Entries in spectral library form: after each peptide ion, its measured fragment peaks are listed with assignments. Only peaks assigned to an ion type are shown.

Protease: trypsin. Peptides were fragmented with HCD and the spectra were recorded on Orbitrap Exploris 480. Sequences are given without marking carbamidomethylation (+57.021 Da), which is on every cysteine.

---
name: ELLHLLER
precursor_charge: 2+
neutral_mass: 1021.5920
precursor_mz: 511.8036
mz: [110.07, 158.09, 175.12, 215.14, 223.16, 225.12, 243.13, 251.15, 287.14, 304.16, 334.20, 364.23, 390.74, 417.25, 465.28, 475.27, 493.28, 502.80, 530.33, 588.35, 606.36, 650.36, 667.39, 780.47]
abundance: [52, 4, 33, 65, 14, 7, 35, 26, 3, 9, 90, 9, 26, 47, 6, 16, 10, 35, 100, 5, 6, 5, 96, 52]
annotation: ["imm H", "y1-NH3", "y1", "a2", "int LH-CO", "b2-H2O", "b2", "int LH", "y2-NH3", "y2", "y5²⁺", "int LLH", "y6²⁺", "y3", "a4", "b4-H2O", "b4", "precursor-H2O²⁺", "y4", "b5-H2O", "b5", "y5-NH3", "y5", "y6"]
Assignment confidence: 0.99

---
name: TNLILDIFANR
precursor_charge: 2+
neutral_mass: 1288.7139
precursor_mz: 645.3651
mz: [120.08, 175.12, 216.10, 329.18, 620.35, 735.38, 848.46, 961.55, 1074.64]
abundance: [100, 28, 58, 28, 23, 21, 50, 46, 10]
annotation: ["imm F", "y1", "b2", "b3", "y5", "y6", "y7", "y8", "y9"]
Assignment confidence: 0.99

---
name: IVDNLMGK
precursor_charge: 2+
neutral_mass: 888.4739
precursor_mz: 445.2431
mz: [129.10, 130.09, 147.11, 185.16, 186.12, 204.13, 335.17, 677.32, 776.40]
abundance: [100, 42, 71, 82, 36, 28, 33, 55, 40]
annotation: ["y1-H2O", "y1-NH3", "y1", "a2", "y2-H2O", "y2", "y3", "y6", "y7"]
Assignment confidence: 0.99

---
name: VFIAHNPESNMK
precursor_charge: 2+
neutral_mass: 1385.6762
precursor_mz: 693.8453
mz: [110.07, 120.08, 129.10, 130.09, 147.11, 209.10, 219.15, 247.14, 252.11, 278.15, 322.19, 323.15, 360.23, 392.20, 436.23, 478.72, 479.22, 514.24, 540.33, 568.32, 570.78, 644.31, 682.37, 705.32, 802.34, 819.37, 956.42, 1027.46, 1109.54, 1140.54]
abundance: [46, 30, 34, 15, 27, 29, 57, 81, 21, 12, 13, 14, 21, 7, 7, 24, 25, 18, 12, 13, 13, 18, 26, 100, 9, 50, 39, 37, 10, 18]
annotation: ["imm H", "imm F", "y1-H2O", "y1-NH3", "y1", "int AH", "a2", "b2", "int HN", "y2", "int IAH", "int AHN", "b3", "y3", "int IAHN", "y8²⁺", "y4", "y9²⁺", "a5", "b5", "y10²⁺", "y11²⁺", "b6", "y6", "y7-NH3", "y7", "y8", "y9", "b10", "y10"]
Assignment confidence: 0.99